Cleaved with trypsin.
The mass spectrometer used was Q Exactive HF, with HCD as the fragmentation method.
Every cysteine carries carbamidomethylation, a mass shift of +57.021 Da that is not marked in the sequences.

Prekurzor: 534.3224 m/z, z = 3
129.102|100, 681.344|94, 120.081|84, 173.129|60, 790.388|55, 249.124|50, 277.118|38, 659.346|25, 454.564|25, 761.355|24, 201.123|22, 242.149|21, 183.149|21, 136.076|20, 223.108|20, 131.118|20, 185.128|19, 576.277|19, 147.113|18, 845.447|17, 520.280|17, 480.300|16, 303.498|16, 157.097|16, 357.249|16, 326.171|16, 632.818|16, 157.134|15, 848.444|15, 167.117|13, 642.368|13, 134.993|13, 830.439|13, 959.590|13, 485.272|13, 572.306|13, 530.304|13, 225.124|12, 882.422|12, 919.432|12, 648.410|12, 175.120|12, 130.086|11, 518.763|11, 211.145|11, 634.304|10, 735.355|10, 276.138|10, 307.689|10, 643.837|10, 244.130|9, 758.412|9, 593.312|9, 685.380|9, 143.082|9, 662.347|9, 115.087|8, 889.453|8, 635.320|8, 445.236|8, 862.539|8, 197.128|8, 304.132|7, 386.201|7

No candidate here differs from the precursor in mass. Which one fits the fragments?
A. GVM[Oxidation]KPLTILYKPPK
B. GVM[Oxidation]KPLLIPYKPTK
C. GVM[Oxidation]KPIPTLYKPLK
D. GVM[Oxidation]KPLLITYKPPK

C; GVM[Oxidation]KPIPTLYKPLK. b and y ions with a match: 6 for A, 6 for B, 9 for C and 6 for D.

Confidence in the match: firm, 99%
Interpreted peaks:
* 129.102 = a2
* 130.086 = y1-NH3
* 136.076 = immonium Y
* 147.113 = y1
* 157.097 = b2
* 276.138 = a3
* 304.132 = b3
* 357.249 = y3
* 480.300 = y8++
* 642.368 = b6
* 648.410 = y5
* 862.539 = y7
* 959.590 = y8
Apparently also in the isolation window: FEMEQNLR (2+), giving y1 175.120, b2 277.118, y4 530.304, y5 659.346, y6 790.388, y7 919.432